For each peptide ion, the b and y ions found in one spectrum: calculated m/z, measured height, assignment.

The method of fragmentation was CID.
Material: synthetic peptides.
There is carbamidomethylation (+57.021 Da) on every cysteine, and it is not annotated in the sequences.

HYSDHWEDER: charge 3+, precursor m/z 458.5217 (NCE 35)
175.119	50	y1
301.130	60	b2
304.162	579	y2
320.627	110	b5 2+
367.659	80	y5 2+
413.667	140	b6 2+
419.188	50	y3
436.188	50	y6 2+
478.188	50	b7 2+
503.188	110	b4
535.702	999	b8 2+
537.218	100	y8 2+
548.231	160	y4
600.223	50	b9 2+
618.749	190	y9 2+
640.247	180	b5
734.310	140	y5

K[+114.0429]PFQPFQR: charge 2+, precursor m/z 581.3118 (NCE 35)
175.119	20	y1
303.178	30	y2
340.198	270	b2
430.227	10	b6 2+
450.246	30	y3
460.243	80	y7 2+
487.266	240	b3
547.299	999	y4
615.325	420	b4
675.357	300	y5
712.378	10	b5
822.426	629	y6
859.446	30	b6
919.478	430	y7
987.505	60	b7

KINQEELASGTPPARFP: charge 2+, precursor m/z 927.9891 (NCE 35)
356.229	20	b3
419.240	30	y3
465.246	10	y9 2+
484.288	20	b4
490.277	20	y4
500.764	30	y10 2+
507.267	10	b9 2+
535.777	10	b10 2+
586.301	10	b11 2+
587.330	80	y5
613.330	50	b5
634.828	20	b12 2+
683.354	40	b13 2+
684.383	999	y6
686.349	50	y13 2+
742.373	70	b6
750.378	30	y14 2+
785.430	90	y7
796.923	340	b15 2+
807.400	10	y15 2+
842.452	220	y8
855.457	110	b7
863.942	230	y16 2+
870.457	500	b16 2+
1000.521	170	y10
1013.526	110	b9
1070.548	40	b10
1113.605	150	y11
1171.595	400	b11
1242.648	110	y12
1268.648	30	b12
1371.690	70	y13
1436.738	30	b14
1499.749	40	y14
1613.792	50	y15

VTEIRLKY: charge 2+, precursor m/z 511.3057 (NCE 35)
182.081	645	y1
201.123	169	b2
310.176	630	y2
330.166	46	b3
356.721	461	b6 2+
411.248	338	y6 2+
420.769	999	b7 2+
423.260	46	y3
443.250	31	b4
461.771	584	y7 2+
579.361	108	y4
599.351	77	b5
692.445	184	y5
712.435	138	b6
821.488	430	y6
840.530	246	b7
922.536	77	y7

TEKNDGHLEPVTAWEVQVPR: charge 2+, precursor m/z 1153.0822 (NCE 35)
371.240	10	y3
499.299	20	y4
588.262	60	b5
598.367	100	y5
645.284	20	b6
705.872	10	y12 2+
727.410	50	y6
782.343	70	b7
830.944	20	y14 2+
859.455	30	y15 2+
895.427	150	b8
913.489	100	y7
916.968	30	y16 2+
973.990	60	y17 2+
984.526	90	y8
1017.500	40	b18 2+
1024.469	460	b9
1038.037	100	y18 2+
1066.026	20	b19 2+
1085.574	160	y9
1121.522	60	b10
1184.642	20	y10
1220.591	60	b11
1281.695	999	y11
1321.638	20	b12
1392.675	90	b13
1410.738	370	y12
1523.822	170	y13
1578.755	50	b14
1660.881	50	y14
1707.797	70	b15
1717.902	180	y15
1806.866	40	b16
1832.929	30	y16
1934.924	20	b17

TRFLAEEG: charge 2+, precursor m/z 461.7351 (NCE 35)
205.082	90	y2
258.156	60	b2
334.124	100	y3
359.698	60	b6 2+
405.224	130	b3
424.219	999	b7 2+
518.309	200	b4
589.346	170	b5
665.314	80	y6
718.388	370	b6

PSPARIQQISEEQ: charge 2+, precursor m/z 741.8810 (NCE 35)
276.119	90	y2
282.145	10	b3
311.687	10	b6 2+
353.182	20	b4
405.162	20	y3
439.746	100	b8 2+
492.194	230	y4
496.288	90	b9 2+
509.283	80	b5
539.804	60	b10 2+
565.794	10	y9 2+
601.312	20	y10 2+
604.325	240	b11 2+
605.278	220	y5
622.367	160	b6
649.839	699	y11 2+
668.846	959	b12 2+
693.355	50	y12 2+
733.336	400	y6
750.426	270	b7
861.395	100	y7
878.484	310	b8
974.479	60	y8
991.568	999	b9
1078.600	160	b10
1130.580	40	y9
1201.617	10	y10
1207.643	310	b11
1298.670	130	y11
1336.686	170	b12

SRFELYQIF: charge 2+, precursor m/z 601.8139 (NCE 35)
279.170	80	y2
407.229	60	y3
462.732	90	b7 2+
519.274	999	b8 2+
570.292	60	y4
633.336	70	b5
683.376	10	y5
796.399	120	b6
924.457	250	b7
959.487	10	y7
1037.542	140	b8

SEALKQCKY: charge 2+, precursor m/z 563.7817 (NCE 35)
182.081	148	y1
217.082	333	b2
288.119	389	b3
299.636	55	y4 2+
310.176	111	y2
363.684	19	y5 2+
401.203	111	b4
409.197	37	b7 2+
420.226	37	y6 2+
455.744	999	y7 2+
470.207	166	y3
473.245	943	b8 2+
520.266	74	y8 2+
529.298	74	b5
598.265	111	y4
657.357	92	b6
726.360	259	y5
817.387	166	b7
839.444	111	y6
910.482	204	y7
945.482	185	b8

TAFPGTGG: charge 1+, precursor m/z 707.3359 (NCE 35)
234.108	10	y3
388.183	999	y5
535.251	290	y6
575.282	120	b6
632.304	40	b7